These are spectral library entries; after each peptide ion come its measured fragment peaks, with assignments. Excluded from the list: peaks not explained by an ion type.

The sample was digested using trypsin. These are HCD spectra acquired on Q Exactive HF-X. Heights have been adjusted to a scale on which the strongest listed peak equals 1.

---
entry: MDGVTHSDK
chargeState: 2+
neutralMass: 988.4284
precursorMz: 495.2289
mz_array: [104.055,110.073,129.105,130.088,147.115,219.083,247.078,262.144,304.101,349.175,372.194,429.709,486.237,569.273,587.286,686.354,725.373,743.380,840.400,858.407]
intensity_array: [1.00,0.15,0.41,0.16,0.31,0.31,0.42,0.13,0.26,0.30,0.21,0.14,0.80,0.11,0.60,0.07,0.10,0.79,0.19,0.89]
label: ["immonium M","immonium H","y1-H2O","y1-NH3","y1","a2","b2","y2","b3","y3","y7 2+","y8 2+","y4","y5-H2O","y5","y6","y7-H2O","y7","y8-H2O","y8"]
Chance of being right: 99%